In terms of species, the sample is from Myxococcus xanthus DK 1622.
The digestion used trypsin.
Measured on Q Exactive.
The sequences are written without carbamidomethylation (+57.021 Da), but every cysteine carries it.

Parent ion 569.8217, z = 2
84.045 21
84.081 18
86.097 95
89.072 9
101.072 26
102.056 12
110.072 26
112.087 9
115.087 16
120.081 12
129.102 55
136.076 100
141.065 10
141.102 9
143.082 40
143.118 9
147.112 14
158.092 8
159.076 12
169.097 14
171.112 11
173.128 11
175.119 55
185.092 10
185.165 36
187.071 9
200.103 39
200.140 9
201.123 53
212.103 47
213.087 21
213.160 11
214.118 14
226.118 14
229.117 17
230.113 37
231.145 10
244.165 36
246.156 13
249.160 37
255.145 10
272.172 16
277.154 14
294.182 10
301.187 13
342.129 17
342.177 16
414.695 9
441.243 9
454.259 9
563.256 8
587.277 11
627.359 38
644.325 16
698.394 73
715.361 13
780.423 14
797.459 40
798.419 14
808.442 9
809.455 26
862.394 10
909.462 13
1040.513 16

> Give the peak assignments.
175.119,y1 +R
272.172,y2 +P
627.359,y6
698.394,y7 +A
797.459,y8 +V
143.082,b2 +AA
214.118,b3 +A
342.177,b4 +Q
441.243,b5 +V
158.092,y1-NH3
255.145,y2-NH3
115.087,a2
200.103,int. AGA
84.045,Imm-Q-NH3
86.097,Imm-L/I
101.072,Imm-Q
112.087,Imm-R-NH3

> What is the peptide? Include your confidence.
AAAQVAGANLPR
Est. probability: 99%
Could also be: none

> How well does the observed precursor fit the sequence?
From the calculated m/z, 569.8200, an error of +3.0 ppm follows.

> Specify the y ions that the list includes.
y1, y2, y6, y7 and y8.